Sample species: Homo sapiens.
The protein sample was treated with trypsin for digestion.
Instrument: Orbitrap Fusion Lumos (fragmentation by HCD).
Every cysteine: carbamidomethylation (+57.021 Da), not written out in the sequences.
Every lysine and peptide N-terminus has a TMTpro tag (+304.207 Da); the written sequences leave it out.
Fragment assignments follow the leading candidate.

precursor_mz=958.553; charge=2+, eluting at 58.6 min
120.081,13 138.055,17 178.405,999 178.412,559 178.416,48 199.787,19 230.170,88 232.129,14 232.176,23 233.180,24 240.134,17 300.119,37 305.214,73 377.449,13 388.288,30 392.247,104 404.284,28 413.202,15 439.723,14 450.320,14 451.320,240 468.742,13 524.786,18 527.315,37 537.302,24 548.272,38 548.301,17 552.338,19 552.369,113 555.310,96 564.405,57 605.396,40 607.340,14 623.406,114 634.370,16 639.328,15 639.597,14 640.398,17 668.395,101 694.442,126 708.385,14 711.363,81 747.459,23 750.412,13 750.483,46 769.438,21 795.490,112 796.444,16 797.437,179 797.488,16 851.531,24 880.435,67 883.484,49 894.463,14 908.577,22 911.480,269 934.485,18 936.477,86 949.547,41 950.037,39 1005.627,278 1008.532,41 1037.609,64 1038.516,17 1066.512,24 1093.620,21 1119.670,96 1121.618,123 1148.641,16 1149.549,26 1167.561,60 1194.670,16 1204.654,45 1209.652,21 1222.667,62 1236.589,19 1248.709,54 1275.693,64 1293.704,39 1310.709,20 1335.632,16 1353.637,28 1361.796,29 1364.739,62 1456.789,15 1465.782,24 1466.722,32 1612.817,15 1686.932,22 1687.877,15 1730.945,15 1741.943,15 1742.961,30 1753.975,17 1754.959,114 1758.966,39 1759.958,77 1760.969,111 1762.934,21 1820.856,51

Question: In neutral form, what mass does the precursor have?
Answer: Multiplying (m/z − 1.00728) by 2 gives a neutral mass of 1915.091 Da.

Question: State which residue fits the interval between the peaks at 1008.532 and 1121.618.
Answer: The separation is 113.086, consistent with leucine or isoleucine (L/I) at residue mass 113.084.

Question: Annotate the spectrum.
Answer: y1 (451.320) | y2 (552.369) | y3 (623.406) | y4 (694.442) | y5 (795.490) | y6 (908.577) | y7 (1005.627) | y8 (1119.670) | y9 (1248.709) | y10 (1361.796) | b1 (392.247) | b2 (555.310) | b3 (668.395) | b4 (797.437) | b5 (911.480) | b6 (1008.532) | b7 (1121.618) | b8 (1222.667) | b9 (1293.704) | b10 (1364.739) | b11 (1465.782) | y3-H2O (605.396) | b2-H2O (537.302) | b8-H2O (1204.654) | b9-H2O (1275.693) | a2 (527.315) | a3 (640.398) | a4 (769.438) | a5 (883.484) | a7 (1093.620) | a8 (1194.670) | precursor-H2O(2+) (949.547) | precursor-NH3(2+) (950.037) | whole tag (305.214)

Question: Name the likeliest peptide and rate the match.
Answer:
1. SYLENPLTAATK | very strong
Further peaks fit a co-eluting peptide: SSQTGDWTWLK, charge 2, m/z 959.02; its peaks: y2 (564.405) | b3 (607.340) | b4 (708.385) | y3 (750.483) | y4 (851.531) | b6 (880.435) | y5 (1037.609) | b7 (1066.512) | b8 (1167.561) | y7 (1209.652) | y8 (1310.709) | b9 (1353.637) | b10 (1466.722)